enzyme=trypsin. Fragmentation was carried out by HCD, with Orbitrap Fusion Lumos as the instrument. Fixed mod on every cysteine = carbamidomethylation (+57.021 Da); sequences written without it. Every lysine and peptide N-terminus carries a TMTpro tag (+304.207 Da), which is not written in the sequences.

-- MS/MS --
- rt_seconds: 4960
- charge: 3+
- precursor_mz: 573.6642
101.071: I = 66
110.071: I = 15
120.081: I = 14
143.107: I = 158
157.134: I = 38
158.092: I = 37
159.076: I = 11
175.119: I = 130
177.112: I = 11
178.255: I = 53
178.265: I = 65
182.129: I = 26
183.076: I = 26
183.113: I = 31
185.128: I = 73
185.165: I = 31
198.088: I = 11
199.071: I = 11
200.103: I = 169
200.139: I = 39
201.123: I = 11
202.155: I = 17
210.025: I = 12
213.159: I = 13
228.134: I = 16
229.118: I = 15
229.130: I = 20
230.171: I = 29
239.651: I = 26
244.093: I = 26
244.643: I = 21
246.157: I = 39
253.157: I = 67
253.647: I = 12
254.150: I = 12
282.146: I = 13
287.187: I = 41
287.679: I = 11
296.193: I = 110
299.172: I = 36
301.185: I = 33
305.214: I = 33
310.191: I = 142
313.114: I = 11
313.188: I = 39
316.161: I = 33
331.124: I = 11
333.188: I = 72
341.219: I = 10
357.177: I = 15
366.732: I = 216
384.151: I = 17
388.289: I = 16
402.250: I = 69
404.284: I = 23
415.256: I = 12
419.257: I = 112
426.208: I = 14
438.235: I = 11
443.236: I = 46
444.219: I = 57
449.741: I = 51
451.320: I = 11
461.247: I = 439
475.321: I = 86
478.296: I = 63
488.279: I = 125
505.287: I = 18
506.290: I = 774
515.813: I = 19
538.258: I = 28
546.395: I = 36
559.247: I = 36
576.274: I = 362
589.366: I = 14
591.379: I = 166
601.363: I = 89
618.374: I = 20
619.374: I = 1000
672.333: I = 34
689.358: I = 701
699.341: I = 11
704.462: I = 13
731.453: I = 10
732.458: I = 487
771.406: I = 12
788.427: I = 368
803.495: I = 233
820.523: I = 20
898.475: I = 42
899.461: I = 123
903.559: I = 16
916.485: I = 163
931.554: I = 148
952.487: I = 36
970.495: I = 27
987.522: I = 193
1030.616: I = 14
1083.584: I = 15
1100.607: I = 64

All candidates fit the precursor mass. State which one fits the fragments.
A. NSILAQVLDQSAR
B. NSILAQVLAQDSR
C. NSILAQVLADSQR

Candidate A, NSILAQVLDQSAR.

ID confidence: 0.99
Marked peaks: 101.071 is Imm-Q, 157.134 is internal-LA-CO, 158.092 is y1-NH3, 159.076 is internal-SA, 175.119 is y1, 183.113 is internal-SI-H2O, 185.128 is internal-LA, 185.165 is internal-VL-CO, 200.103 is internal-AQ, 200.139 is internal-QV-CO, 201.123 is internal-SI, 213.159 is internal-VL, 228.134 is internal-QV, 229.118 is internal-LD, 229.130 is y2-NH3, 244.093 is internal-DQ, 246.157 is y2, 299.172 is internal-AQV, 305.214 is whole tag, 313.114 is internal-DQS-H2O, 313.188 is internal-LAQ, 316.161 is y3-NH3, 331.124 is internal-DQS, 333.188 is y3, 341.219 is internal-QVL, 357.177 is internal-LDQ, 419.257 is b1, 443.236 is y4-H2O, 444.219 is y4-NH3, 449.741 is y8-H2O++, 461.247 is y4, 478.296 is a2, 488.279 is b2-H2O, 506.290 is b2, 559.247 is y5-NH3, 576.274 is y5, 591.379 is a3, 601.363 is b3-H2O, 619.374 is b3, 672.333 is y6-NH3, 689.358 is y6, 704.462 is a4, 732.458 is b4, 771.406 is y7-NH3, 788.427 is y7, 803.495 is b5, 898.475 is y8-H2O, 899.461 is y8-NH3, 903.559 is a6, 916.485 is y8, 931.554 is b6, 970.495 is y9-NH3, 987.522 is y9, 1030.616 is b7, 1083.584 is y10-NH3, 1100.607 is y10